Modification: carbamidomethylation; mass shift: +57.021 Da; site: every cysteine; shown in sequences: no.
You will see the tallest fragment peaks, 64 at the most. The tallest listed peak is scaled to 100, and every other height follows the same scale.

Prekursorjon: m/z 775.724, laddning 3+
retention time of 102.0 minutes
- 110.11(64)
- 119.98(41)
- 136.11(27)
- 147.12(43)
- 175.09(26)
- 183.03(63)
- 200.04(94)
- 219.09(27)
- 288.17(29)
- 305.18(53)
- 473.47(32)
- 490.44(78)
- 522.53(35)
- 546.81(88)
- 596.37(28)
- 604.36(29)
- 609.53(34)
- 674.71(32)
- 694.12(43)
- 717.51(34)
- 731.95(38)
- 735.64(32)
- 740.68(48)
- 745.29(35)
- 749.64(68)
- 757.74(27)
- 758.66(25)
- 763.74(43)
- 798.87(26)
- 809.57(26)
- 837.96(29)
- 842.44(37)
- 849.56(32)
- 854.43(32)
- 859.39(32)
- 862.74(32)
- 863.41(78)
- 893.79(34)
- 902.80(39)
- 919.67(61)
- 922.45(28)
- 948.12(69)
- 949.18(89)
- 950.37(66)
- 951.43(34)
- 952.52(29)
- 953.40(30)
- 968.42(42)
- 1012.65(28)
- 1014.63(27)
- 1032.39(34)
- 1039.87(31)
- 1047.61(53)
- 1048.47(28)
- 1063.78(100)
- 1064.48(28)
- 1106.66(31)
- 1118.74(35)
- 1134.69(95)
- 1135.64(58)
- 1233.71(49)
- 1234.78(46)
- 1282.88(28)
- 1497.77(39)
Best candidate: AQTEGIN[Deamidated]ISEEALNHLGEIGTK, probability 75%
Precursor neutral mass: 2324.150 Da
Fragment ions: 110.11 immonium H | 147.12 y(1) | 183.03 b(2)-17 | 200.04 b(2) | 288.17 y(3)-17 | 305.18 y(3) | 604.36 y(6) | 717.51 y(7) | 749.64 y(14)^2 | 854.43 y(8) | 863.41 y(16)^2 | 968.42 y(9) | 1039.87 b(20)^2 | 1063.78 y(20)^2 | 1064.48 y(10)-17 | 1497.77 y(14)

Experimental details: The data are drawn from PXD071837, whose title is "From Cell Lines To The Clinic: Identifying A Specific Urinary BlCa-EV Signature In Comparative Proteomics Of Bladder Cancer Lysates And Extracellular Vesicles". Species: Homo sapiens. The proteins underwent trypsin digestion. MS2 spectra: HCD, acquired on Orbitrap Eclipse. Fragments were measured at unit resolution, so match them within 0.5 m/z.